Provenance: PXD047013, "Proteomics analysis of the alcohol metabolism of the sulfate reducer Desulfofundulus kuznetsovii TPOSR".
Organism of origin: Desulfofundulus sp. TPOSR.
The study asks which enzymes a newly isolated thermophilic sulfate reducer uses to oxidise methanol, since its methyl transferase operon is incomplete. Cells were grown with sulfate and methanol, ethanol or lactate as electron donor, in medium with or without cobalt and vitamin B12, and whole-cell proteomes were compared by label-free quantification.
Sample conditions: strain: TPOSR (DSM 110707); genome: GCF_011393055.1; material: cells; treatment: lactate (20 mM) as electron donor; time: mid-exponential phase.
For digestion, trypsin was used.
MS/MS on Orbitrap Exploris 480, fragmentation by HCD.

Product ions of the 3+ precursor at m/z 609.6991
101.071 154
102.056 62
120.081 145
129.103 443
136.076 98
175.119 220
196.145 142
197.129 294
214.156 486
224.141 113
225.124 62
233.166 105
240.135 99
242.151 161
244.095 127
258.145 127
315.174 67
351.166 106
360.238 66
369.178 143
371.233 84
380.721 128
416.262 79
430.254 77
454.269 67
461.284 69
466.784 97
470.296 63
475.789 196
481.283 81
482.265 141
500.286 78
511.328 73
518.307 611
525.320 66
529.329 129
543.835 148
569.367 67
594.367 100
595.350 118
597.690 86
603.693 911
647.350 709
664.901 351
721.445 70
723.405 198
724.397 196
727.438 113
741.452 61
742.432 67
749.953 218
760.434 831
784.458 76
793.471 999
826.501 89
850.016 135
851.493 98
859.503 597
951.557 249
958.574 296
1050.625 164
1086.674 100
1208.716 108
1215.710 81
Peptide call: QLSGLLEKVVLEGTGKR
Match confidence: very high, 99%
Modifications: none | Formula: C80H143N23O25 | Intensity explained: 79% | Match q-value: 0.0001 | Protein match: Stage V sporulation protein D (Sporulation-specific penicillin-binding protein) (SAMN02745219_00367, A0A1M6BAJ0) | Order not fixed by the main ion series: G15-K16
Assignments:
101.071 154 a1
102.056 62 E immonium
120.081 145 ?
129.103 443 ?
136.076 98 ?
175.119 220 y1
196.145 142 ?
197.129 294 ?
214.156 486 a2
224.141 113 b2-H2O
225.124 62 b2-NH3
233.166 105 ?
240.135 99 EK-H2O internal
242.151 161 b2
244.095 127 ?
258.145 127 EK internal
315.174 67 y6-H2O++
351.166 106 ?
360.238 66 y3
369.178 143 b4-NH3
371.233 84 LEK internal
380.721 128 y7++
416.262 79 ?
430.254 77 y8++
454.269 67 ?
461.284 69 y4
466.784 97 ?
470.296 63 LEKV internal
475.789 196 b9-H2O++
481.283 81 b5-H2O
482.265 141 b5-NH3
500.286 78 ?
511.328 73 ?
518.307 611 y5
525.320 66 b10-H2O++
529.329 129 ?
543.835 148 y10++
569.367 67 ?
594.367 100 b6-H2O
595.350 118 b6-NH3
597.690 86 ?
603.693 911 p-H2O+++
647.350 709 y6
664.901 351 y12++
721.445 70 y13++
723.405 198 b7-H2O
724.397 196 b7-NH3
727.438 113 ?
741.452 61 ?
742.432 67 ?
749.953 218 y14++
760.434 831 y7
784.458 76 y15-H2O++
793.471 999 y15++
826.501 89 ?
850.016 135 y16++
851.493 98 ?
859.503 597 y8
951.557 249 b9-NH3
958.574 296 y9
1050.625 164 b10-NH3
1086.674 100 y10
1208.716 108 ?
1215.710 81 y11